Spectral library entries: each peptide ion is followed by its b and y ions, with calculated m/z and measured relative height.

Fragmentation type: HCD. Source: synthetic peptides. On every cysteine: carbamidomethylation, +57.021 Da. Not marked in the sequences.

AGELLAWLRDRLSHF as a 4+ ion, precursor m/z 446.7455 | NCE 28
129.0659	25	b2
166.0863	45	y1
258.1085	8	b3
434.2352	22	y10+++
471.9298	52	y11+++
509.6245	51	y12+++
552.6387	19	y13+++
571.6459	100	y14+++
615.3306	20	y9++
650.8491	81	y10++
707.3911	72	y11++
763.9332	62	y12++

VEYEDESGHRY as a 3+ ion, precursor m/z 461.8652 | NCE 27
182.0812	1	y1
229.1183	47	b2
238.1242	2	y3++
266.6350	2	y4++
310.1510	7	y5++
338.1823	11	y2
374.6723	6	y6++
392.1816	2	b3
432.1858	22	y7++
475.2412	7	y3
496.7070	33	y8++
521.2242	1	b4
532.2626	19	y4
578.2387	100	y9++
601.7573	1	b10++
619.2947	26	y5
636.2512	1	b5
642.7600	31	y10++
748.3373	11	y6
765.2938	1	b6
863.3642	30	y7
992.4068	15	y8
1155.4701	1	y9

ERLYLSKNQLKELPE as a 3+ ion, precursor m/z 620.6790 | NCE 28
148.0604	1	y1
245.1132	100	y2
286.1510	1	b2
338.1949	1	b5++
358.1973	5	y3
381.7109	1	b6++
399.2350	2	b3
428.7424	1	y7++
445.7584	1	b7++
485.7638	1	y8++
487.2399	1	y4
502.7798	4	b8++
549.8113	2	y9++
566.8091	4	b9++
593.3273	1	y10++
615.3348	22	y5
623.3511	5	b10++
675.3824	9	b5
687.3986	6	b11++
728.4189	5	y6
751.9199	13	b12++
762.4145	9	b6
787.9431	1	y13++
808.4620	76	b13++
856.4775	2	y7
865.9936	1	y14++
890.5094	6	b7
970.5204	3	y8
1004.5524	1	b8
1132.6110	1	b9
1245.6949	1	b10

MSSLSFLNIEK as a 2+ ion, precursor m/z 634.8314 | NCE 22
147.1128	7	y1
219.0798	37	b2
276.1554	8	y2
306.1118	12	b3
389.2395	4	y3
419.1959	12	b4
482.2791	2	y8++
503.2824	17	y4
506.2279	8	b5
525.7951	10	y9++
569.3112	7	y10++
616.3665	18	y5
653.2963	3	b6
763.4349	39	y6
766.3804	5	b7
850.4669	100	y7
880.4233	2	b8
963.5510	22	y8
993.5074	4	b9
1050.5830	72	y9
1122.5499	3	b10
1137.6150	43	y10